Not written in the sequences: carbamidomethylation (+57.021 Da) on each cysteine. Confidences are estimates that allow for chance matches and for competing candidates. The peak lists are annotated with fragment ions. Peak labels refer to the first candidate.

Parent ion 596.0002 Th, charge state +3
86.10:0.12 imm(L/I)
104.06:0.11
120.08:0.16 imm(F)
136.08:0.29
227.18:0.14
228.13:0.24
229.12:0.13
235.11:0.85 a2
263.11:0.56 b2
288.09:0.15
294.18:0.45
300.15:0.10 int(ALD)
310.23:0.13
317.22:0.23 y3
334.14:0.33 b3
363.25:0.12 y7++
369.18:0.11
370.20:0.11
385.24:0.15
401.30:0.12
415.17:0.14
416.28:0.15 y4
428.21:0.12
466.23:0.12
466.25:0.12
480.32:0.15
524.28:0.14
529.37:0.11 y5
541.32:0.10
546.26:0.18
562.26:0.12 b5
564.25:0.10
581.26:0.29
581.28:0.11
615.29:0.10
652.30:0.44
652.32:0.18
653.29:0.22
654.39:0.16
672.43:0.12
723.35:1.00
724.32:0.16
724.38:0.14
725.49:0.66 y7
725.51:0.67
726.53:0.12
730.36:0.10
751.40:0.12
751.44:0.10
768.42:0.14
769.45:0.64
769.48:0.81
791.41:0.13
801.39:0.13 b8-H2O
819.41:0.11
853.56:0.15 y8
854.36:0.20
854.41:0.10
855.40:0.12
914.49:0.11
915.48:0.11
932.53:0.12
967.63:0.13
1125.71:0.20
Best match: DFALDVSANQPVLVAVK (confident)
PTMs: none | Elemental formula: C81H132N20O25 | Monoisotopic mass: 1784.9672 Da | Intensity explained: 27% | Bonds covered: 8 of 16 | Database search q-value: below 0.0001 | From protein: Discoidin domain-containing receptor 2 (DDR2, Q16832) | Residues: 592-608 | Residues the ladder does not order: D1-F2, L4-D5, V6-N9, P11-V12, A15-K17

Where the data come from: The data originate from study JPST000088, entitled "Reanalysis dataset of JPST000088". The sample was obtained from Homo sapiens. Cleaved with trypsin. Mass spectrometer used: TripleTOF 5600.